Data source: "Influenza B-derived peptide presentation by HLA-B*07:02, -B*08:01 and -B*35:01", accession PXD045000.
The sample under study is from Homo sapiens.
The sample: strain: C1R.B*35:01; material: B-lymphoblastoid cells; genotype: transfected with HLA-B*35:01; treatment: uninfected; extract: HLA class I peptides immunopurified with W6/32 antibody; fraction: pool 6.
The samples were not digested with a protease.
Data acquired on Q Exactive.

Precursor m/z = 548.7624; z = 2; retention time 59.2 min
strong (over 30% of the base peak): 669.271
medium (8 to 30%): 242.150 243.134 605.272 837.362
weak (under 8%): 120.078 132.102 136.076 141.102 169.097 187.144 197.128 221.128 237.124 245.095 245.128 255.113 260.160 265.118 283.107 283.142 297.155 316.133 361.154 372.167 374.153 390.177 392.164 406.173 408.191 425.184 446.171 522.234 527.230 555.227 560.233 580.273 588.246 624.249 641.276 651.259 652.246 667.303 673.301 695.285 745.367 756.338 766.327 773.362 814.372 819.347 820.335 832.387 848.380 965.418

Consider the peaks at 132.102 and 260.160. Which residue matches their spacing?
Observed 128.058, residue mass 128.059, matched to glutamine (Q).

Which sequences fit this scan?
1. M(+15.99)PFYNPAQL (0.99)

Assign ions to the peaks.
y1+	132.10
Y immonium	136.08
int(PA-CO)	141.10
int(PA)	169.10
y2-H2O+	242.15
y2-NH3+	243.13
b2+	245.10
int(PF)	245.13
y2+	260.16
int(NPA)	283.14
int(PAQ)	297.16
b3-H2O+	374.15
b3+	392.16
int(PFY)	408.19
int(FYN)	425.18
int(PFYN)	522.23
a4+	527.23
b4+	555.23
b5-CH4SO+	605.27
a5+	641.28
b5-H2O+	651.26
b5-NH3+	652.25
b5+	669.27
b6+	766.33
b7-CH4SO+	773.36
b7-H2O+	819.35
b7-NH3+	820.34
b7+	837.36
b8+	965.42